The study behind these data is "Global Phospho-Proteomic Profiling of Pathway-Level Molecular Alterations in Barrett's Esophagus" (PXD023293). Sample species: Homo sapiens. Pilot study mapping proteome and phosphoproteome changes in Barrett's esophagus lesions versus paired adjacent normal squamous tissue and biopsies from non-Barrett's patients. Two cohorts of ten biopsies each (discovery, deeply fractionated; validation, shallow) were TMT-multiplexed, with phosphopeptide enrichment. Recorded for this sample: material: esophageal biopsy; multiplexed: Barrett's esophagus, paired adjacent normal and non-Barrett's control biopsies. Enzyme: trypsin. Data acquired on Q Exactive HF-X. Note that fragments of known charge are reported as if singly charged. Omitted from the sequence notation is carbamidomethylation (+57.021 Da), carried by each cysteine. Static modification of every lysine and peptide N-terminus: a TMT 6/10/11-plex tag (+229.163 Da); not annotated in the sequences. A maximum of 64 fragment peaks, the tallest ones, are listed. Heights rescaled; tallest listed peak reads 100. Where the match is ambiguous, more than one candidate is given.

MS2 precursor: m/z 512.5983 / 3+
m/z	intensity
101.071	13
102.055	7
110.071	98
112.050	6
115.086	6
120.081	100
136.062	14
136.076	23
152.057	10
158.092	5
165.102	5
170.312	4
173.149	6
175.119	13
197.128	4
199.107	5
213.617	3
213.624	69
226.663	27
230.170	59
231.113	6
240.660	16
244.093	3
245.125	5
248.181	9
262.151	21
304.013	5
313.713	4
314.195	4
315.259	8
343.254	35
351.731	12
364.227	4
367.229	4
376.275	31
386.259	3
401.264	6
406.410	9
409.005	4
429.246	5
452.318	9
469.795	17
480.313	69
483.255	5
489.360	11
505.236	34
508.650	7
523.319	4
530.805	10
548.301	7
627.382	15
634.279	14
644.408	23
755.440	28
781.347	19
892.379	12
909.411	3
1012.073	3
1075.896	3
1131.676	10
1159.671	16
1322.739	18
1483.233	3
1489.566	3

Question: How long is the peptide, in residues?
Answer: The peptide has 11 residues.

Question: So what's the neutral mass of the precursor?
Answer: 1534.773 Da, which is the difference m/z − 1.00728 multiplied by 3.

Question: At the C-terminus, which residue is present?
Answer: R, that is, arginine.

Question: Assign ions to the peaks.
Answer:
- Q immonium, 101.071
- E immonium, 102.055
- H immonium, 110.071
- F immonium, 120.081
- y1-17, 158.092
- y1, 175.119
- intact tag, 230.170
- b2^2, 240.660
- int EGG, 244.093
- y2-17, 245.125
- y2, 262.151
- b3^2, 314.195
- a1, 315.259
- b1, 343.254
- a2, 452.318
- b2, 480.313
- y5, 505.236
- b3, 627.382
- y6, 634.279
- b4, 755.440
- y7, 781.347
- y8-17, 892.379
- y8, 909.411

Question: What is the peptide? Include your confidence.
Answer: LHFQFEGGESR (confidence 99%)